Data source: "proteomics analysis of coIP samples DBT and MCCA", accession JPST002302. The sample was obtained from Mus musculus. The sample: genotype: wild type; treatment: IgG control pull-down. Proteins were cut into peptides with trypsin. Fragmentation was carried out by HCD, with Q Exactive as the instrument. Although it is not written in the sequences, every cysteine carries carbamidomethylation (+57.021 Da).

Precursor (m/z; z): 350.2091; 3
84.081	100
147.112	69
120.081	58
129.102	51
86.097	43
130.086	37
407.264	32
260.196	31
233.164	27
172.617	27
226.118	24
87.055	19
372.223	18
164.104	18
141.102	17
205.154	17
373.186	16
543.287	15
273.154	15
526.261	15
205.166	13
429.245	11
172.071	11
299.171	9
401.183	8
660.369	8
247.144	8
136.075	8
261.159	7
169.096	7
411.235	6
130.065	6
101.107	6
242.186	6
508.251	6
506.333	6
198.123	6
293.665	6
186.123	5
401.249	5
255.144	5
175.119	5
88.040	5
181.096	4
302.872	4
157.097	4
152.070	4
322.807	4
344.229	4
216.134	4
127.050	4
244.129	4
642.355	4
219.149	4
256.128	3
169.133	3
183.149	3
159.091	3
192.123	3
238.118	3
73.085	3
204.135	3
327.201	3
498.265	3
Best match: KSGVGNVFIK [firm]
Molecular formula: C48H81N13O13; Error: -2.1 ppm; Intensity explained: 75%; Bond coverage: 8 of 9; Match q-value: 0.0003
What each peak is: 84.081 is K-NH3 immonium, 86.097 is L/I immonium, 87.055 is N immonium, 101.107 is a1, 120.081 is F immonium, 129.102 is y1-H2O, 130.086 is y1-NH3, 147.112 is y1, 157.097 is int(GV), 172.071 is int(GN), 198.123 is b2-H2O, 204.135 is y3^2, 216.134 is b2, 219.149 is int(VF-CO), 226.118 is int(SGV-H2O), 233.164 is int(FI-CO), 242.186 is y2-H2O, 244.129 is int(SGV), 247.144 is int(VF), 255.144 is b3-H2O, 256.128 is b3-NH3, 260.196 is y2, 261.159 is int(FI), 273.154 is b3, 344.229 is a4, 372.223 is b4, 401.249 is a5, 407.264 is y3, 411.235 is b5-H2O, 429.245 is b5, 506.333 is y4, 526.261 is b6-NH3, 543.287 is b6, 642.355 is b7, 660.369 is y6-NH3